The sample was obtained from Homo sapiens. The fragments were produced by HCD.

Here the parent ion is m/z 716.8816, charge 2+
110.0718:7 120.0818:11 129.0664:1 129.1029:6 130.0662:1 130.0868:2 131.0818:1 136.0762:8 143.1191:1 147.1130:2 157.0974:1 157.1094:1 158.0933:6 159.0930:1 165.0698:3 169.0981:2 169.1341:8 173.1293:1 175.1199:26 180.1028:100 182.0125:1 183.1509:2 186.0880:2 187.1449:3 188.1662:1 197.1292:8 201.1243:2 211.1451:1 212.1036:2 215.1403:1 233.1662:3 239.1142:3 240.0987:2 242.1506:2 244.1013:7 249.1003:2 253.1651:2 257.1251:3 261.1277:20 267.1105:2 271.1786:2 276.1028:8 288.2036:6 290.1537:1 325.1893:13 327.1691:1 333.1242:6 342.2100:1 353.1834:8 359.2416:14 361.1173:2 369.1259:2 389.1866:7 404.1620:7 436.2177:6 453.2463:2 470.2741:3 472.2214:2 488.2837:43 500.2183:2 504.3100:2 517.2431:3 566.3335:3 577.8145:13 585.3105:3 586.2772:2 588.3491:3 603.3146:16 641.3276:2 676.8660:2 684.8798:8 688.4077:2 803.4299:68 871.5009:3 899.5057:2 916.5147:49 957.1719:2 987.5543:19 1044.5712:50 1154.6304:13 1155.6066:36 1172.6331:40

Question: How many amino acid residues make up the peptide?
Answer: 13 residues long.

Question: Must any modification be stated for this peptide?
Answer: Yes, namely oxidation on M2.

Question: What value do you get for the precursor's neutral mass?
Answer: From (m/z − 1.00728) × 2 we get 1431.749 Da.

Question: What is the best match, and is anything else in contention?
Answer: LM[Oxidation]QGALSLDEALR - 0.99

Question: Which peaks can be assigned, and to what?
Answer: y1 (175.1199) | y2 (288.2036) | y3 (359.2416) | y4 (488.2837) | y5 (603.3146) | y7 (803.4299) | y8 (916.5147) | y9 (987.5543) | y10 (1044.5712) | y11 (1172.6331) | b2 (261.1277) | b3 (389.1866) | b5 (517.2431) | y1-H2O (157.1094) | y1-NH3 (158.0933) | y2-NH3 (271.1786) | y4-H2O (470.2741) | y11-H2O (1154.6304) | y11-NH3 (1155.6066) | y11-H2O²⁺ (577.8145) | b2-CH4SO (197.1292) | b3-CH4SO (325.1893) | b5-CH4SO (453.2463) | b5-NH3 (500.2183) | b6-CH4SO (566.3335) | parent-CH4SO²⁺ (684.8798) | int GA (129.0664) | int LS-CO (173.1293) | int QG (186.0880) | int LS (201.1243) | int GAL (242.1506) | int QGA (257.1251) | int M[Oxidation]Q (276.1028) | int M[Oxidation]QG (333.1242) | int M[Oxidation]QGA (404.1620)

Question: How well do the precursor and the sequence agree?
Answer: The calculated m/z comes out at 716.8769, for an error of +6.6 ppm.

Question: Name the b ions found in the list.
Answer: b2, b3 and b5.